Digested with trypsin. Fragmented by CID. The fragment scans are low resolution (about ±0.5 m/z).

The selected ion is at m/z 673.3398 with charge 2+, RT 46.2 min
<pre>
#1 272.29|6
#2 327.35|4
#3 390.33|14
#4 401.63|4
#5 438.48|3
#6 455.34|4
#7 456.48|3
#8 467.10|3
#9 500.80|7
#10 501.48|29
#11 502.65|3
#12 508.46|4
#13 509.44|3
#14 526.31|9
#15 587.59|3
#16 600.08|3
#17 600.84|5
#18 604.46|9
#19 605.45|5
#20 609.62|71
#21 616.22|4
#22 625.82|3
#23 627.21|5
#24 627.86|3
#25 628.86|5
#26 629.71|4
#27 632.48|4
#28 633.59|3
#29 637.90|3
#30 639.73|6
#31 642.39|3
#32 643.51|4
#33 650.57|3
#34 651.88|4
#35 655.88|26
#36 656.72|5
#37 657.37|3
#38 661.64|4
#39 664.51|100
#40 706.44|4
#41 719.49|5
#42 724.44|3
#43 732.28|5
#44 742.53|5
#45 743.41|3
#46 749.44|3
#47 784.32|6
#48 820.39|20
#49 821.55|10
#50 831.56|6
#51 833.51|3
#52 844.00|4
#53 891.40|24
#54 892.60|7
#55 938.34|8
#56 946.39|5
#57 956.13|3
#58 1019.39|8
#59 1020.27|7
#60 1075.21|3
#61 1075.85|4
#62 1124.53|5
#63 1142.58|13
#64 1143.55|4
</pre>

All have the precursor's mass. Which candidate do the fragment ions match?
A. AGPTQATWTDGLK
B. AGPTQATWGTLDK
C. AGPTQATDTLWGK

C

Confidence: 99%
Fragment assignments:
ion	m/z
b4	327.35
y3	390.33
b5	455.34
y9-H2O++	501.48
b6	526.31
y5	604.46
y5 M+1	605.45
y11++	609.62
b7	627.21
p-H2O++	664.51
y6	719.49
b8-H2O	724.44
b8	742.53
b8 M+1	743.41
y7	820.39
y7 M+1	821.55
y8	891.40
b11-H2O	1124.53
b11	1142.58
b11 M+1	1143.55